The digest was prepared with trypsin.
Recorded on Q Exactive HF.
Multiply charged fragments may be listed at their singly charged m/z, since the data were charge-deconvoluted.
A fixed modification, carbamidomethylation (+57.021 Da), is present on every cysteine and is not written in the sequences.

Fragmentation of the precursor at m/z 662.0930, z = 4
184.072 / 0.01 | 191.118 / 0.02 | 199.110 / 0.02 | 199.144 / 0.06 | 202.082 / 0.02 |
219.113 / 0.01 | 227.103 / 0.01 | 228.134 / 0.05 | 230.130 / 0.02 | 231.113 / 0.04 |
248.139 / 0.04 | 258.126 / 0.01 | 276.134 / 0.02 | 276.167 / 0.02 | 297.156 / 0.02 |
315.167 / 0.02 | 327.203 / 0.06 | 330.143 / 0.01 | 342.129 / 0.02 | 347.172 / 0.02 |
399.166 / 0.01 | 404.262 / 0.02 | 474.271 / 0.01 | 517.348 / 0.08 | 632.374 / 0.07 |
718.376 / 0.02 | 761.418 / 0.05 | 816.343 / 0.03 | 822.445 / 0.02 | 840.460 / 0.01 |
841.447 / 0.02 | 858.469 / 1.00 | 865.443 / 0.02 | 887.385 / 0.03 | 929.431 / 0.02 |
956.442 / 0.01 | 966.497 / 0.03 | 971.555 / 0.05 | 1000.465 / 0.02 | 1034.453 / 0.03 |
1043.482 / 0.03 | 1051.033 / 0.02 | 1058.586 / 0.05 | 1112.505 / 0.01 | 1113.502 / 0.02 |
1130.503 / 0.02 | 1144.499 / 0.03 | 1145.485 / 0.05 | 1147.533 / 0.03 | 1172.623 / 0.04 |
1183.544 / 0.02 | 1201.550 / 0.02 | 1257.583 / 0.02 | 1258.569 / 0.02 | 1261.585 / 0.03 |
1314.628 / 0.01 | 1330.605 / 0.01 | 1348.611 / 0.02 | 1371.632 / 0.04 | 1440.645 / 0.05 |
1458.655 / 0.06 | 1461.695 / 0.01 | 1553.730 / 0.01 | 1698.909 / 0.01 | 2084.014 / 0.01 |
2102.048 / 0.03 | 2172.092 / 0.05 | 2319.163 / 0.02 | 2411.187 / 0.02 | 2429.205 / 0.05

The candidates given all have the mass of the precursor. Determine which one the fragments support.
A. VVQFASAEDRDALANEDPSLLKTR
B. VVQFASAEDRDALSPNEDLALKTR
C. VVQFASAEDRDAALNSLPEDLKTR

VVQFASAEDRDAALNSLPEDLKTR, labeled C.

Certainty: 0.99
Identified fragments: int. NS-H2O (184.07), int. FA-CO (191.12), int. PE-CO (199.11), b2 (199.14), int. NS (202.08), int. FA (219.11), int. PE (227.10), int. VQ (228.13), int. QF-CO (248.14), int. QF (276.13), y2 (276.17), int. LNS-H2O (297.16), int. LNS (315.17), b3 (327.20), int. PED (342.13), int. QFA (347.17), y3 (404.26), b4 (474.27), y4 (517.35), y5 (632.37), y6 (761.42), y7-H2O (840.46), y7-NH3 (841.45), y7 (858.47), b9-H2O (929.43), y8 (971.56), y19 2+ (1051.03), y9 (1058.59), y10 (1172.62), b11-NH3 (1201.55), y15 (1698.91), y19-NH3 (2084.01), y20 (2172.09), y21 (2319.16), y22-H2O (2429.21)